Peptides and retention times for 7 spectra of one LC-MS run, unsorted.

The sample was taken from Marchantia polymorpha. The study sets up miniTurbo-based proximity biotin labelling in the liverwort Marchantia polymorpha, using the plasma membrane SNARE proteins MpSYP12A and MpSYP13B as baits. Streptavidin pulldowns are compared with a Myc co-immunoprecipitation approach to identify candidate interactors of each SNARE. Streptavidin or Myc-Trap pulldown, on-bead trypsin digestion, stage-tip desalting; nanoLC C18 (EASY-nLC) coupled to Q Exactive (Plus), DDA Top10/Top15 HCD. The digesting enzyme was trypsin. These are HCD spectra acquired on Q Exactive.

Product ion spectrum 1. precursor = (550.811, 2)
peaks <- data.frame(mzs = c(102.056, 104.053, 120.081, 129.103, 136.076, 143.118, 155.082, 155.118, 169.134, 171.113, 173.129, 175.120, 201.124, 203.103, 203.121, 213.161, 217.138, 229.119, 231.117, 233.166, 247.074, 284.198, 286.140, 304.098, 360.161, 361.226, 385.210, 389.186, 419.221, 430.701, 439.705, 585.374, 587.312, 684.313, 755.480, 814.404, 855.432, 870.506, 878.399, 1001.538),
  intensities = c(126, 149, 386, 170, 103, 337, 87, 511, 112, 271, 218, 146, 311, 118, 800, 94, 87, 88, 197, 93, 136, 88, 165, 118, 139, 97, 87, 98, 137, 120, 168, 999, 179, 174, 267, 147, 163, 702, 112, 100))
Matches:
* VMDGLPVTIR [confident, 99%]
Fragment ions: 104.05 (imm M); 175.12 (y1); 203.12 (a2); 231.12 (b2); 286.14 (int. DGL); 304.10 (int. MDG); 585.37 (y5); 755.48 (y7); 870.51 (y8); 1001.54 (y9)
tR = 72.2 min

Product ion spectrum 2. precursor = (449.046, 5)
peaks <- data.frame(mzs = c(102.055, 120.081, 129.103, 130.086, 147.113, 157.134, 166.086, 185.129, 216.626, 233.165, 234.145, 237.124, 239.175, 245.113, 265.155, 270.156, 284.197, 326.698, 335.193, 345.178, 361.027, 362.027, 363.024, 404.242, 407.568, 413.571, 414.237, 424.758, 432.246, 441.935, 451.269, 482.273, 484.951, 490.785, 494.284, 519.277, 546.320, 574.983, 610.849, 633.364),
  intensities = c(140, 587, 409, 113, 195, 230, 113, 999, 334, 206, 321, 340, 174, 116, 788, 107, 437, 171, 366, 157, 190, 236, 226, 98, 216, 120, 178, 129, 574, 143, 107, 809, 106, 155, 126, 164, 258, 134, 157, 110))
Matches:
* RRPEIPVDKFIEAGNSPTSK [confident, 99%]
Fragment ions: 102.06 (imm E); 120.08 (imm F); 129.10 (y1-H2O); 130.09 (y1-NH3); 147.11 (y1); 216.63 (y4²⁺); 234.15 (y2); 270.16 (b4²⁺); 326.70 (b5²⁺); 335.19 (y3); 413.57 (b10³⁺); 414.24 (y4-H2O); 424.76 (b7²⁺); 432.25 (y4); 451.27 (b11³⁺); 482.27 (b8²⁺); 494.28 (b12³⁺); 519.28 (y5); 546.32 (b9²⁺); 574.98 (b15³⁺); 610.85 (b10-H2O²⁺)
tR = 62.2 min

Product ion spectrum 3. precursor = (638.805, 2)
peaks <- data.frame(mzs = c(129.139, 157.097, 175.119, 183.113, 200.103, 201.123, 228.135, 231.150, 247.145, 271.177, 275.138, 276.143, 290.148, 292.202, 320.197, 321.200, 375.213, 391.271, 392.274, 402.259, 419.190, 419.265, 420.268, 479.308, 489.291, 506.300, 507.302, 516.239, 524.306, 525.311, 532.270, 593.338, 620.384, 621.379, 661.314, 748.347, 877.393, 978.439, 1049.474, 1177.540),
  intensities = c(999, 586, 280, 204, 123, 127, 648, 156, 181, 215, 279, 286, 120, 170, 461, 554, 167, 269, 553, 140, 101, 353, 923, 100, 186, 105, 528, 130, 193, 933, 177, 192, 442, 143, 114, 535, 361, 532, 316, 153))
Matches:
* VGAATESELEDR [confident, 99%]
Fragment ions: 157.10 (b2); 175.12 (y1); 200.10 (int. GAA); 228.14 (b3); 290.15 (y2); 419.19 (y3); 516.24 (y9-H2O²⁺); 532.27 (y4); 661.31 (y5); 748.35 (y6); 877.39 (y7); 978.44 (y8); 1049.47 (y9); 1177.54 (y11)
tR = 34.5 min

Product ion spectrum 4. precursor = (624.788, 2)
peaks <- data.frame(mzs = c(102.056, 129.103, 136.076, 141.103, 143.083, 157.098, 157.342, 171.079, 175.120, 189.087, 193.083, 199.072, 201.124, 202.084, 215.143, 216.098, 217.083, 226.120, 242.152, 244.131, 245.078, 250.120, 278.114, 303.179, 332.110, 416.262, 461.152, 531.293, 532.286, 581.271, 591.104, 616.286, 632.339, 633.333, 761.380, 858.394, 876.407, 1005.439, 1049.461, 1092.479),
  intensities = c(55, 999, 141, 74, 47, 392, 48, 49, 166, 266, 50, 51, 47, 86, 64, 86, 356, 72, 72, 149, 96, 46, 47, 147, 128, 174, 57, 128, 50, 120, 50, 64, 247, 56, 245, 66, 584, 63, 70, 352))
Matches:
* GVSEDETDIQR [confident, 99%]
Fragment ions: 102.06 (imm E); 129.10 (a2); 157.10 (b2); 175.12 (y1); 189.09 (int. SE-CO); 199.07 (int. SE-H2O); 217.08 (int. SE); 226.12 (b3-H2O); 242.15 (int. IQ); 244.13 (b3); 245.08 (int. ED); 303.18 (y2); 332.11 (int. SED); 416.26 (y3); 461.15 (int. SEDE); 531.29 (y4); 616.29 (prec-NH3²⁺); 632.34 (y5); 761.38 (y6); 858.39 (y7-H2O); 876.41 (y7); 1005.44 (y8); 1092.48 (y9)
tR = 29.2 min

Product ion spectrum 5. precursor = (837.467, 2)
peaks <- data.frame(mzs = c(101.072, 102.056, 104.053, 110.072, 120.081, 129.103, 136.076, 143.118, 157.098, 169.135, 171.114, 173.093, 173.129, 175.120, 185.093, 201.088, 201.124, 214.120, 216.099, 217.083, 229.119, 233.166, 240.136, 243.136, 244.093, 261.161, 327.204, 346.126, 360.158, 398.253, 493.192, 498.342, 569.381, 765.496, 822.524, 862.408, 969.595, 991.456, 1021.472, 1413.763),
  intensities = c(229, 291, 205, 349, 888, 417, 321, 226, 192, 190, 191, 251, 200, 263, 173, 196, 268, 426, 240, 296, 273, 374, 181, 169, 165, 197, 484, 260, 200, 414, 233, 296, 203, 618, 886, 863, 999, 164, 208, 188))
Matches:
* IFSEEVFGPVAPLIR [confident, 99%]
Fragment ions: 102.06 (imm E); 120.08 (imm F); 175.12 (y1); 233.17 (a2); 261.16 (b2); 346.13 (int. SEE); 493.19 (int. FSEE); 498.34 (y4); 569.38 (y5); 765.50 (y7); 822.52 (y8); 969.60 (y9)
tR = 90.9 min

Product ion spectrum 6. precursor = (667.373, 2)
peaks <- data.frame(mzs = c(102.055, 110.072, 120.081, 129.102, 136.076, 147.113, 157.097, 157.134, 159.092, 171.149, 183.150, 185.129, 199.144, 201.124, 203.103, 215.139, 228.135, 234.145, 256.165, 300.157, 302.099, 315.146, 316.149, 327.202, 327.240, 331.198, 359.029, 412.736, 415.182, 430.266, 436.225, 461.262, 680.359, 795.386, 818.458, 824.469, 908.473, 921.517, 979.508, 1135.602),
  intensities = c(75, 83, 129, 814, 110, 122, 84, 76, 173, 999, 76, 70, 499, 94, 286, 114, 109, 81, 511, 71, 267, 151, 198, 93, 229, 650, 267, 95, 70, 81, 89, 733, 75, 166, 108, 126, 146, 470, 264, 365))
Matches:
* VVGVALDYSVPSK [confident, 99%]
Fragment ions: 129.10 (y1-H2O); 136.08 (imm Y); 147.11 (y1); 157.10 (int. VG); 157.13 (int. AL-CO); 171.15 (a2); 185.13 (int. AL); 199.14 (b2); 228.14 (int. GVA); 234.15 (y2); 256.17 (b3); 300.16 (int. ALD); 327.20 (int. VGVA); 331.20 (y3); 430.27 (y4); 680.36 (y6); 795.39 (y7); 908.47 (y8); 979.51 (y9); 1135.60 (y11)
tR = 69.8 min

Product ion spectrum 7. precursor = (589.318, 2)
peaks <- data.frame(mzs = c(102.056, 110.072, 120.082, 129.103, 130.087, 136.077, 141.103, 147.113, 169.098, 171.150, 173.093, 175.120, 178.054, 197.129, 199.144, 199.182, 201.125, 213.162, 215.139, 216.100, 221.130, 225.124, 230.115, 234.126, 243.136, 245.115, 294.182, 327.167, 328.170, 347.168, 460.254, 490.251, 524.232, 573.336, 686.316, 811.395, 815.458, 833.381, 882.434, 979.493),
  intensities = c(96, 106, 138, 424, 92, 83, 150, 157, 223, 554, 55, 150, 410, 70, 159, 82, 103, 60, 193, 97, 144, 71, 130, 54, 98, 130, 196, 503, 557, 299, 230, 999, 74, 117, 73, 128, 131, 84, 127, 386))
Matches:
* VVPAMKEEFK [confident, 99%]
Fragment ions: 102.06 (imm E); 120.08 (imm F); 129.10 (y1-H2O); 130.09 (y1-NH3); 147.11 (y1); 171.15 (a2); 199.14 (b2); 294.18 (y2); 490.25 (y8²⁺); 686.32 (int. PAMKEE); 811.40 (y6); 882.43 (y7); 979.49 (y8)
tR = 41.5 min